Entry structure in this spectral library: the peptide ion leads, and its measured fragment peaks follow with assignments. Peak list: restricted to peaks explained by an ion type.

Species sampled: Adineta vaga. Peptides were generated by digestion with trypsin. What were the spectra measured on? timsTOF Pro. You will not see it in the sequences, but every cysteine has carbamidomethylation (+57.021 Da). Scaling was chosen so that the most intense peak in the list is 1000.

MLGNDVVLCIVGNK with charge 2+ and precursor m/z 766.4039
1531.799,315 precursor
1400.753,172 y13
1287.673,496 y12
1270.651,52 y12-NH3
1230.651,133 y11
1116.607,277 y10
1115.561,63 b10
1001.579,270 y9
902.513,1000 y8
842.446,51 b8
803.444,774 y7
757.889,129 precursor-NH3^2
729.359,148 b7
712.331,111 b7-NH3
690.360,562 y6
630.293,175 b6
613.267,220 b6-NH3
602.299,89 a6
531.223,231 b5
530.330,147 y5
514.197,165 b5-NH3
513.212,56 b5-H2O
486.277,58 internal-VLCI
417.247,250 y4
416.197,54 b4
386.166,96 internal-GNDV
373.190,52 internal-VLC
318.178,224 y3
302.153,68 b3
287.097,66 internal-GND
285.156,45 internal-LGN
245.130,103 b2
217.138,116 a2
Assignment confidence: high, 99%

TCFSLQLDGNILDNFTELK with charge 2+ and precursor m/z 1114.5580
2228.093,1000 precursor
1619.830,42 y14
1491.769,44 y13
1378.685,51 y12
1362.651,18 b12
1264.660,31 y11 iso1
1263.665,28 y11
1249.583,60 b11
1136.501,31 b10
1092.591,49 y9
984.007,73 y17^2
979.510,102 y8
965.440,76 b8
866.428,133 y7
850.415,113 b7
832.405,45 b7-H2O
751.398,82 y6
737.334,116 b6
719.316,52 b6-H2O
709.338,14 a6
637.361,50 y5
609.272,78 b5
591.257,83 b5-H2O
581.277,38 a5
496.189,33 b4
490.291,54 y4
478.176,80 b4-H2O
409.154,57 b3
389.240,30 y3
262.086,26 b2
260.198,13 y2
Assignment confidence: high, 99%

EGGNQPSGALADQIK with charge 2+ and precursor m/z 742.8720
1298.670,16 y13
1127.608,74 y11
1110.587,90 y11-NH3
1109.599,64 y11-H2O
999.547,1000 y10
982.453,18 b11
981.533,36 y10-H2O
911.424,17 b10
902.492,105 y9
893.401,26 b10-H2O
884.482,15 y9-H2O
815.461,138 y8
798.337,24 b9
758.441,71 y7
687.405,167 y6
583.251,16 b6
574.320,138 y5
503.284,73 y4
497.270,18 internal-PSGALA
486.195,198 b5
469.169,99 b5-NH3
468.185,149 b5-H2O
458.203,17 a5
388.257,36 y3
371.230,20 y3-NH3
358.136,65 b4
357.153,49 internal-GGNQ
340.125,89 b4-H2O
Assignment confidence: high, 99%